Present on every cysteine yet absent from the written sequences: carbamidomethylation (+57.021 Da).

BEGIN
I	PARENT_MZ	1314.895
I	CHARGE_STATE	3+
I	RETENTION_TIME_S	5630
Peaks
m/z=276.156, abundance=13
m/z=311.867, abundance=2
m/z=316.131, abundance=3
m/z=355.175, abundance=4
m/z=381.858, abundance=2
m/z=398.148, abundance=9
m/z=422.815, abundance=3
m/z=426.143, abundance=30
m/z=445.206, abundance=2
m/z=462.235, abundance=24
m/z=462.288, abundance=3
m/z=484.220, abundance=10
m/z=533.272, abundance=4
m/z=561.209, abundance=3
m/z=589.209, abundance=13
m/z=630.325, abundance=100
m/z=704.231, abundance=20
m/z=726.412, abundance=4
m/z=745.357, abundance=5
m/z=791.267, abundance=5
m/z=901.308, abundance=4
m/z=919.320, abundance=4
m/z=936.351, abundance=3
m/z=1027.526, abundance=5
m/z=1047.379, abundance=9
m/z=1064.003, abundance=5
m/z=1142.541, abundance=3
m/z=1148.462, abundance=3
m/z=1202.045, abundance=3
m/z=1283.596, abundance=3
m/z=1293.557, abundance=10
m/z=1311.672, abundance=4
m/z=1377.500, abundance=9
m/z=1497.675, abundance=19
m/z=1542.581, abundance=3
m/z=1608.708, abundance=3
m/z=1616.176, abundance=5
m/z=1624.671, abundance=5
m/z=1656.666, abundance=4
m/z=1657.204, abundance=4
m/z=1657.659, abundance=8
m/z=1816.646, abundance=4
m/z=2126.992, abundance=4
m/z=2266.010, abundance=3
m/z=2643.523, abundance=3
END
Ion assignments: y(2) +EK at 276.156; y(3) +W at 462.235; y(4) +A at 533.272; y(5) +P at 630.325; y(6) +D at 745.357; y(17) at 2126.992; y(17)++ at 1064.003; b(14) at 1816.646; y(3)-NH3 at 445.206; precursor-CH4SO+++ at 1293.557; internal WE at 316.131; internal PAW at 355.175; internal PAWE at 484.220
Leading candidate: [+43.0058]-M[+15.9949]DHYDSQQTNDYMQPEEDWDRDLLLDPAWEK
Confidence in the match: uncertain, 40%
Alternatives: [+43.0058]-MDHYDSQQTNDYM[+15.9949]QPEEDWDRDLLLDPAWEK, outside chance, 20%
Positional isomers that this scan does not fully resolve.

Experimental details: Species: Homo sapiens. Sample details: clinical group: rheumatoid arthritis; material: CD4+ T cells; method: LC-MS/MS Q Exactive. The enzyme used for digestion was trypsin. Ion dissociation was performed by HCD.